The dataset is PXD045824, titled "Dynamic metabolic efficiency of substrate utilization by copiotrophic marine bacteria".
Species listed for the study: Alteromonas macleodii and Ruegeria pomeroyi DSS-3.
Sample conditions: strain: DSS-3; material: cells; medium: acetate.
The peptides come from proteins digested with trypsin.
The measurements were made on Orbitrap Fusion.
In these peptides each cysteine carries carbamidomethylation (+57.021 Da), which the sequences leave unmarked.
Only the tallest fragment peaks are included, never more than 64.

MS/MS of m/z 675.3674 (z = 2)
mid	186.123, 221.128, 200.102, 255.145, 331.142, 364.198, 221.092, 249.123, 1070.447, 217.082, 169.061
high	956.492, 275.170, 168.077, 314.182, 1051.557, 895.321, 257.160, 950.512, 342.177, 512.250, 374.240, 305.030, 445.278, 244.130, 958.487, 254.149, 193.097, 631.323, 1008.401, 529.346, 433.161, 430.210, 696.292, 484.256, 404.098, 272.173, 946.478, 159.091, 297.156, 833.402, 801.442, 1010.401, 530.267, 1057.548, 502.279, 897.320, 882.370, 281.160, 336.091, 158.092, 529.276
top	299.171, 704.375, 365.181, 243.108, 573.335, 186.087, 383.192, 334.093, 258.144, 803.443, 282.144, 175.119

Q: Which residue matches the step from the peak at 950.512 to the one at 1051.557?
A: The distance between the peaks is 101.045, which fits the residue mass of threonine (T), 101.048.

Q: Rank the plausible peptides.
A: {"QGLTFVMGAAVQK": "near certain"}

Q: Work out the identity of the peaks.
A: 275.170 y2, 374.240 y3, 445.278 y4, 573.335 y6, 704.375 y7, 803.443 y8, 950.512 y9, 1051.557 y10, 186.087 b2, 299.171 b3, 257.160 y2-18, 258.144 y2-17, 168.077 b2-18, 169.061 b2-17, 281.160 b3-18, 282.144 b3-17, 383.192 b4-17, 529.276 b5-18, 958.487 b10-18, 1057.548 b11-18, 158.092 a2, 200.102 GAA internal, 221.128 TF-28 internal, 249.123 TF internal, 331.142 MGAA internal